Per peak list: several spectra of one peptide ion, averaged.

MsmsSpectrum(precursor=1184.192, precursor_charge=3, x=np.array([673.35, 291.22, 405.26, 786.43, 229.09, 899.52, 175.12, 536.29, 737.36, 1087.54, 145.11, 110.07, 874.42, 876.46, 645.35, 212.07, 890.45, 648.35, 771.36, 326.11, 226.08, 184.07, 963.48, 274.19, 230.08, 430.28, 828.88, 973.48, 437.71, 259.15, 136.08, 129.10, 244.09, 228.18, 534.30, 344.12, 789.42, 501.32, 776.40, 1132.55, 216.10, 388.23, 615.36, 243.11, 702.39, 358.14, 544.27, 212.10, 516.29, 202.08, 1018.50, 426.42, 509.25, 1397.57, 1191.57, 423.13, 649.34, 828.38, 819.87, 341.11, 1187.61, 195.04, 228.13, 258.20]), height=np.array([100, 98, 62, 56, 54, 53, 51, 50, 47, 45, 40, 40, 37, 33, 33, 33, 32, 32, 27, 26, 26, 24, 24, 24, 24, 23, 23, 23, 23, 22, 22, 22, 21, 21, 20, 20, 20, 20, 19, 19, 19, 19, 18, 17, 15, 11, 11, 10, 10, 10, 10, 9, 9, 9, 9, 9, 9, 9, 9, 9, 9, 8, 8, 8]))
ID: [iTRAQ4plex]-IYDHIIC[Carbamidomethyl]QSEGDNNQNENENQNENENK[iTRAQ4plex]
Assignment confidence: good
Explained intensity: 54%
Bonds covered: 10 of 26
Residues whose order the peaks leave open: Y2-D3, C7-Q8, S9-E23
Assigned peaks: 110.07 = H immonium; 136.08 = Y immonium; 145.11 = intact tag; 202.08 = internal DN-CO; 216.10 = internal QS; 226.08 = internal NE-H2O; 229.09 = internal NN; 230.08 = internal DN; 243.11 = internal NQ; 244.09 = internal NE; 258.20 = b(1); 274.19 = y(1)-NH3; 291.22 = y(1); 344.12 = internal DNN; 358.14 = internal NEN; 388.23 = y(2)-NH3; 405.26 = y(2); 516.29 = y(3)-H2O; 534.30 = y(3); 536.29 = b(3); 645.35 = a(4); 648.35 = y(4); 649.34 = y(4) isotope; 673.35 = b(4); 786.43 = b(5); 899.52 = b(6); 1187.61 = b(8)

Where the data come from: The biological material was derived from Plasmodium falciparum. The spectra were recorded with HCD fragmentation.